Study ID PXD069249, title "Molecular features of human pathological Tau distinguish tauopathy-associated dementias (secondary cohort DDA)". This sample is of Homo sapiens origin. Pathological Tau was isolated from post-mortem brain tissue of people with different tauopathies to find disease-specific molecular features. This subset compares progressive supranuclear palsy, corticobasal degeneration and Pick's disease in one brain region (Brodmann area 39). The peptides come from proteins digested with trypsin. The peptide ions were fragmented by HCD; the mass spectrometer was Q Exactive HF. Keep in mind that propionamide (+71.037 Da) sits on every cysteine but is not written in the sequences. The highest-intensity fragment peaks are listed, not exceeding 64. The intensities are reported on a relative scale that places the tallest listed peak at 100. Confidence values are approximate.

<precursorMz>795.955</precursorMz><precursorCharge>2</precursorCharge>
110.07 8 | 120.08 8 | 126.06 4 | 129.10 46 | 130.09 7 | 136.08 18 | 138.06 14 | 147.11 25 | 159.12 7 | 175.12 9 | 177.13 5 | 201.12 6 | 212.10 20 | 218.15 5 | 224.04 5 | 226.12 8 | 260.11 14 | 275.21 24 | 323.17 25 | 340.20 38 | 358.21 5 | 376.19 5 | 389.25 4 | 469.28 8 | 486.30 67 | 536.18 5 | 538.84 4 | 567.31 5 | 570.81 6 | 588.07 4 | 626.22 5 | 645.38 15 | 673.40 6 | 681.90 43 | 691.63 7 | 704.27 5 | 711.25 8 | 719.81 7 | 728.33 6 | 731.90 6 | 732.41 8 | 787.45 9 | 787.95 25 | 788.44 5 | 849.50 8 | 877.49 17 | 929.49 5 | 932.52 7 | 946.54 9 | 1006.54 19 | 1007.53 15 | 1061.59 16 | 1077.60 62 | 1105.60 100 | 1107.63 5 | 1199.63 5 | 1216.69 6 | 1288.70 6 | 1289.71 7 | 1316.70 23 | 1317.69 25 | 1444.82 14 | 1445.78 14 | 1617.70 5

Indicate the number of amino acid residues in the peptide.
A total of 13 residues.

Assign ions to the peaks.
147.11: y1 +K
275.21: y2 +K
389.25: y3 +N
486.30: y4 +P
946.54: y8
681.90: y11²⁺ +FLR
376.19: b3 +LDF
645.38: b5 +LR
1006.54: b8 +PYT
1105.60: b9 +V
1316.70: b11 +PN
1444.82: b12 +K
129.10: y1-H2O
130.09: y1-NH3
469.28: y4-NH3
929.49: y8-NH3
673.40: y11-NH3²⁺
201.12: a2
1077.60: a9
1288.70: a11
787.45: p-NH3²⁺
212.10: internal PN
340.20: internal PNK
120.08: immonium F
136.08: immonium Y
1289.71: a11 isotope
1317.69: b11 isotope

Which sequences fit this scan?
{"LDFLRPYTVPNKK": 0.99}